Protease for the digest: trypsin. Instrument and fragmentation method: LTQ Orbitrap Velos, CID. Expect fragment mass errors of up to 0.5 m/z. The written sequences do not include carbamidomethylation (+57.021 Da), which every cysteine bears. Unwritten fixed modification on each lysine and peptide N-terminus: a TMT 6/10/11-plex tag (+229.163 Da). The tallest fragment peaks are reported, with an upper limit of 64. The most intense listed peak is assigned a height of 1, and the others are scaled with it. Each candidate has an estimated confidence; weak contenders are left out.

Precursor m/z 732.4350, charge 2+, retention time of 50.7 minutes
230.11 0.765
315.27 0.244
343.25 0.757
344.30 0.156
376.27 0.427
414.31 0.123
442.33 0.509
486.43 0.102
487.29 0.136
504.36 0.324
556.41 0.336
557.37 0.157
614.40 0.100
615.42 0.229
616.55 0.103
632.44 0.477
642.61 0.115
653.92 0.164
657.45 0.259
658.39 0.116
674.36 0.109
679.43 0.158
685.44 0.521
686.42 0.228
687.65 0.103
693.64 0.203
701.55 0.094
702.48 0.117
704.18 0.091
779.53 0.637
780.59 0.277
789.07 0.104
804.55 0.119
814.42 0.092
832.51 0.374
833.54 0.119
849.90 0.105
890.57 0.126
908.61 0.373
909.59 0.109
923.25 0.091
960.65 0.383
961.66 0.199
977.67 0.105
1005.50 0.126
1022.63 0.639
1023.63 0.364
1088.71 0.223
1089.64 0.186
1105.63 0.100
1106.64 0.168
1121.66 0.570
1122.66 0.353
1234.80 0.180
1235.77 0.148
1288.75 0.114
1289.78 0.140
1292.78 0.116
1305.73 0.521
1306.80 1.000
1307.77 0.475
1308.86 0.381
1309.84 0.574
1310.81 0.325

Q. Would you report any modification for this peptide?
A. Nope.

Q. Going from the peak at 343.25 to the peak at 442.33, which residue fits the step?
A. Observed 99.08, residue mass 99.07, matched to valine (V).

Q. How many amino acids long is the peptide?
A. It has 8 residues.

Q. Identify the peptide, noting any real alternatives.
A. LVNEFQQK [99%]

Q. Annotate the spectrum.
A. a1 (315.27), b1 (343.25), y1 (376.27), a2 (414.31), b2 (442.33), y2-H2O (486.43), y2-NH3 (487.29), y2 (504.36), b3 (556.41), b3 M+1 (557.37), y3-H2O (614.40), y3-NH3 (615.42), y3-NH3 M+1 (616.55), y3 (632.44), a4 (657.45), b4 (685.44), b4 M+1 (686.42), y4 (779.53), y4 M+1 (780.59), a5 (804.55), b5-H2O (814.42), b5 (832.51), b5 M+1 (833.54), y5-H2O (890.57), y5 (908.61), y5 M+1 (909.59), b6 (960.65), b6 M+1 (961.66), y6 (1022.63), y6 M+1 (1023.63), b7 (1088.71), b7 M+1 (1089.64), y7 (1121.66), y7 M+1 (1122.66)

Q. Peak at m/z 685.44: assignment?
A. Ion b4 is the peak at m/z 685.44: the first 4 residues (LVNE), charge 1+.

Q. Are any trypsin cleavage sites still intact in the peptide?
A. No, none.